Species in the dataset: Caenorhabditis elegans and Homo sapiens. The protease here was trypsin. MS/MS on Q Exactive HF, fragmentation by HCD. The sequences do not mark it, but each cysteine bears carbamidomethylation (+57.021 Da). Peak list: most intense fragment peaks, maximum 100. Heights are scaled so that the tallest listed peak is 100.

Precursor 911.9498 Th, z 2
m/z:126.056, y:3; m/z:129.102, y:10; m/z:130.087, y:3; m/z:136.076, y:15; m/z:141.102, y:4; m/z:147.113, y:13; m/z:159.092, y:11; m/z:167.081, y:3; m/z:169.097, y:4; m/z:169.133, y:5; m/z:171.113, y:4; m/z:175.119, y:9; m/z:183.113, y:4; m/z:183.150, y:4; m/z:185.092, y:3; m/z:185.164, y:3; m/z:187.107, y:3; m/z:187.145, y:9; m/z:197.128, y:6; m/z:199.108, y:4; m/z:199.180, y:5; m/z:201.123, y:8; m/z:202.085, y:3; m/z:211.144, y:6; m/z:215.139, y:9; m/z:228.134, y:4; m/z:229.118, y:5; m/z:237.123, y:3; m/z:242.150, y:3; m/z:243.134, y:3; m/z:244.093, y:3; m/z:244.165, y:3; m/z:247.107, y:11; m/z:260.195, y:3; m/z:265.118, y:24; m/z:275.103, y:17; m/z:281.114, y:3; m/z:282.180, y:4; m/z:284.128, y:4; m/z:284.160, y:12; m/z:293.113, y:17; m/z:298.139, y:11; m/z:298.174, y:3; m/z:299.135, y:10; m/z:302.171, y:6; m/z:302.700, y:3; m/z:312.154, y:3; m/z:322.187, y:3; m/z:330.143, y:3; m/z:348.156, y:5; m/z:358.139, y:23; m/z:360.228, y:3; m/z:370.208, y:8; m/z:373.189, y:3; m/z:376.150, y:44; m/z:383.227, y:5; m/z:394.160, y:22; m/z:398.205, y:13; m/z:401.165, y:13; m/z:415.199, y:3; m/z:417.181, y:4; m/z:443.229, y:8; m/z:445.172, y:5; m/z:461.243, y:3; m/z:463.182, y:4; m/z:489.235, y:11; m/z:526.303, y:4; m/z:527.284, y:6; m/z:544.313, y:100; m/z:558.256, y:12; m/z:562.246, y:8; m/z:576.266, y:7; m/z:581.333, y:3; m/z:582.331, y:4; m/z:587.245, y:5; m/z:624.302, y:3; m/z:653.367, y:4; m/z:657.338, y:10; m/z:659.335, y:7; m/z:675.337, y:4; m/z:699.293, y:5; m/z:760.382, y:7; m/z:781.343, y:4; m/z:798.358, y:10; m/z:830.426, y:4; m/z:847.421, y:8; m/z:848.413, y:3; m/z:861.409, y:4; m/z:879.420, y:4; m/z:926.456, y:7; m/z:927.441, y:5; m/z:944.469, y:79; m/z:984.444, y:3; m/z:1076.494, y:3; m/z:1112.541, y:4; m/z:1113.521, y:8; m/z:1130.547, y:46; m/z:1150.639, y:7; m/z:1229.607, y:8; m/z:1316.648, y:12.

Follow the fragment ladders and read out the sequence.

The precursor appears at m/z 911.9498 with charge 2+; its neutral mass is 1821.885 Da.

y series, C-terminal end first, starting from the mass of water plus a proton (19.018):
y1 147.113: +128.095 = K
y3 360.228: +213.115 = maybe G + R, or N + V; order not shown
y5 544.313: +184.085 = maybe P + S; order not shown
y6 659.335: +115.022 = D
y7 760.382: +101.047 = T
y8 847.421: +87.039 = S
y9 944.469: +97.048 = P
y10 1130.547: +186.078 = W
y11 1229.607: +99.060 = V
y12 1316.648: +87.041 = S
Taking the last y ion from MH+ leaves 506.24 = an unassigned stretch

Beginning at a proton (1.007), read the b ions from the N-terminus:
b2 293.113: +292.106 = maybe E + Y; order not shown
b3 394.160: +101.047 = T
b 879.420: +485.260 = an unassigned stretch

From b 394.160, y 1316.648 and the neutral mass: 113.09 = L/I

From these steps alone: <292.106>TLSVWPSTD<184.085><213.115>K. Leu and Ile weigh the same, so both are written L.

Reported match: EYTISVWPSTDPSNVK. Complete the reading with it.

- EY: calculated 292.106, observed 292.106
- PS: calculated 184.085, observed 184.085
- NV: calculated 213.111, observed 213.115
The whole peptide comes to 1821.878 Da, against 1821.885 measured.

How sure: confident, 99%
Interpreted peaks: 129.102 = y(1)-H2O | 130.087 = y(1)-NH3 | 136.076 = Y immonium | 147.113 = y(1) | 159.092 = W immonium | 167.081 = int PS-H2O | 169.097 = int SV-H2O | 183.113 = int IS-H2O | 185.092 = int PS | 187.107 = int SV | 187.145 = int TI-CO | 197.128 = int TI-H2O | 201.123 = int IS | 215.139 = int TI | 265.118 = a(2) | 275.103 = b(2)-H2O | 284.160 = int TIS-H2O | 293.113 = b(2) | 299.135 = int PSN | 302.171 = int TIS | 360.228 = y(3) | 373.189 = int SVW | 376.150 = b(3)-H2O | 394.160 = b(3) | 398.205 = int PSNV | 401.165 = int PSTD | 489.235 = b(4)-H2O | 526.303 = y(5)-H2O | 527.284 = y(5)-NH3 | 544.313 = y(5) | 576.266 = b(5)-H2O | 659.335 = y(6) | 675.337 = b(6)-H2O | 760.382 = y(7) | 847.421 = y(8) | 861.409 = b(7)-H2O | 879.420 = b(7) | 926.456 = y(9)-H2O | 927.441 = y(9)-NH3 | 944.469 = y(9) | 1112.541 = y(10)-H2O | 1113.521 = y(10)-NH3 | 1130.547 = y(10) | 1229.607 = y(11) | 1316.648 = y(12)